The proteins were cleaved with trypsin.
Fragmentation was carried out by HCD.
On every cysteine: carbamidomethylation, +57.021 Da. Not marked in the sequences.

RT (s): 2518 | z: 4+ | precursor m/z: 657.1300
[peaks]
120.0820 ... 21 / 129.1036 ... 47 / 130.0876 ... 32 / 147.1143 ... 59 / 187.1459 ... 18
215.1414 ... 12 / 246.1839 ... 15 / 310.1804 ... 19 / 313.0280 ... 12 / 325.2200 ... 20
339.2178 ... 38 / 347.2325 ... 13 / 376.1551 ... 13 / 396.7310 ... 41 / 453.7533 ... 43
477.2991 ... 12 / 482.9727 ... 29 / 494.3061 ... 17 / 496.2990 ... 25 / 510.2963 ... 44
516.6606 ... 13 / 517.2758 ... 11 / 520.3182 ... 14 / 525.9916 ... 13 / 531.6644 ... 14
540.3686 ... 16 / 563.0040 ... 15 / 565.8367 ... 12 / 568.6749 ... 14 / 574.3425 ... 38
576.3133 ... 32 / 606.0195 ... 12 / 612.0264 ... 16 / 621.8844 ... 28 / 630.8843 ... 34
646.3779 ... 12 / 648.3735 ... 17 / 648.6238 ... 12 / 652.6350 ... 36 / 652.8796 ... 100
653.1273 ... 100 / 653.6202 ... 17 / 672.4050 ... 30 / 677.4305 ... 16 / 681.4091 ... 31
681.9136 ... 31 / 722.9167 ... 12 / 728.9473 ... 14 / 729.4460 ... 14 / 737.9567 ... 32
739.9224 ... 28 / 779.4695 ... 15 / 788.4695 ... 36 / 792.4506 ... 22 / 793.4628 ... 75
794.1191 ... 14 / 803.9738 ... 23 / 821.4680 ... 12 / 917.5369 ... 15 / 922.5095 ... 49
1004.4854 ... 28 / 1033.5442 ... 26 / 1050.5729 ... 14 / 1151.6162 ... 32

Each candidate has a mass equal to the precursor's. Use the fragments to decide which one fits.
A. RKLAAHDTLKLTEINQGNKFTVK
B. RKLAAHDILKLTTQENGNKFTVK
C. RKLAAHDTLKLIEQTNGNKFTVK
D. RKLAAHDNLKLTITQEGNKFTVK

Choice D (RKLAAHDNLKLTITQEGNKFTVK). Matched b and y ion counts: 13 for A, 13 for B, 13 for C and 28 for D.

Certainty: very strong, 99%
Fragment assignments:
- imm F, 120.08
- y1-H2O, 129.10
- y1-NH3, 130.09
- y1, 147.11
- internal LT-CO, 187.15
- internal LT, 215.14
- y2, 246.18
- b6++, 339.22
- y3, 347.23
- b7++, 396.73
- b8++, 453.75
- y4, 494.31
- b9++, 510.30
- y9-NH3++, 517.28
- b14+++, 525.99
- b5, 540.37
- b10-NH3++, 565.84
- b15+++, 568.67
- b10++, 574.34
- y10++, 576.31
- y16+++, 612.03
- b11-H2O++, 621.88
- b11++, 630.88
- precursor-H2O++++, 652.64
- precursor-NH3++++, 652.88
- precursor-NH3++++ iso1, 653.13
- b12-H2O++, 672.41
- b6, 677.43
- b12++, 681.41
- b12++ iso1, 681.91
- b13-H2O++, 728.95
- b13-NH3++, 729.45
- b13++, 737.96
- y13++, 739.92
- b14-H2O++, 779.47
- b14++, 788.47
- b7, 792.45
- y7, 793.46
- b21+++, 794.12
- y14++, 803.97
- y16++, 917.54
- y8, 922.51
- y9-NH3, 1033.54
- y9, 1050.57
- y10, 1151.62